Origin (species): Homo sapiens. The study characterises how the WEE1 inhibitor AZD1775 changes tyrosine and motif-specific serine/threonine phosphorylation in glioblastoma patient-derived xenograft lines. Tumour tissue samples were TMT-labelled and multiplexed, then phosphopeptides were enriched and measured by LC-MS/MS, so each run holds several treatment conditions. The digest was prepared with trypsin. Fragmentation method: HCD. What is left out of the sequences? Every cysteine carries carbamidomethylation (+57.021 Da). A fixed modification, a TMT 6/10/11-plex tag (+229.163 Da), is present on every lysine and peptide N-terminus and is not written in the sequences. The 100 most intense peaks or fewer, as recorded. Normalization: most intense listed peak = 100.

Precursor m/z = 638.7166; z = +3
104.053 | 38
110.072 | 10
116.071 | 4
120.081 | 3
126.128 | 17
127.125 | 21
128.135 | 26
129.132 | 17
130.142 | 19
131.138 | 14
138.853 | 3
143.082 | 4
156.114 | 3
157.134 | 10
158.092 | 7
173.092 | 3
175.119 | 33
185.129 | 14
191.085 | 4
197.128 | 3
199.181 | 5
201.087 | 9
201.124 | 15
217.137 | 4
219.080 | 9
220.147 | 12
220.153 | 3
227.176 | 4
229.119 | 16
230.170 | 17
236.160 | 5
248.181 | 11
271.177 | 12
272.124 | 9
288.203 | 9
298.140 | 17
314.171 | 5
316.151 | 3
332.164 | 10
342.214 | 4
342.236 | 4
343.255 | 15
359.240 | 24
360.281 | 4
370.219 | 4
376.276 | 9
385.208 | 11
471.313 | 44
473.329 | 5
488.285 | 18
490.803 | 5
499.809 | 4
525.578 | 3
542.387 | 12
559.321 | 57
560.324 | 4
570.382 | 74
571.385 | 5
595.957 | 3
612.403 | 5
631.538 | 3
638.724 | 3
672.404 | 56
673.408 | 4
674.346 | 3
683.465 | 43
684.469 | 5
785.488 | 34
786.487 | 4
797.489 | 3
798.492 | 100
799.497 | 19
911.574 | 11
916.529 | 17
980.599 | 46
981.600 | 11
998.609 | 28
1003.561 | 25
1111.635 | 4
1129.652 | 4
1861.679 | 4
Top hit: IQVIDISMILAEAIR
ID confidence: high
Mods: only the fixed ones; Molecular formula: C83[13C]4H153N20[15N]O24S; Monoisotopic mass: 1913.1223 Da; Error: +3.0 ppm; Cleavages seen: 14 of 14; Residues whose order the peaks leave open: none
Ions assigned:
- b5, 798.49
- b3, 570.38
- y5, 559.32
- y6, 672.40
- b7-H2O, 980.60
- b2, 471.31
- b4, 683.47
- imm. M, 104.05
- y7, 785.49
- y1, 175.12
- b7, 998.61
- reporter ion, 128.14
- y9, 1003.56
- y3, 359.24
- reporter ion, 127.13
- reporter ion, 130.14
- b5 13C, 799.50
- y4, 488.29
- DIS-H2O internal, 298.14
- y8, 916.53
- reporter ion, 129.13
- cleaved tag, 230.17
- reporter ion, 126.13
- ID internal, 229.12
- IS internal, 201.12
- b1, 343.26
- LA internal, 185.13
- reporter ion, 131.14
- a3, 542.39
- y2-NH3, 271.18
- LAEA internal, 385.21
- b6, 911.57
- b7-H2O 13C, 981.60
- LA-CO internal, 157.13
- ISM internal, 332.16
- AEA internal, 272.12
- SM internal, 219.08
- AE internal, 201.09
- y2, 288.20
- y1-NH3, 158.09
- LAE internal, 314.17
- b4 13C, 684.47
- IL-CO internal, 199.18
- b3 13C, 571.39
- y3-NH3, 342.21
- SM-CO internal, 191.09
- y5 13C, 560.32
- b8-H2O, 1111.64
- IL internal, 227.18
- y7 13C, 786.49
- y6 13C, 673.41
- b8, 1129.65
- AE-CO internal, 173.09
- DIS internal, 316.15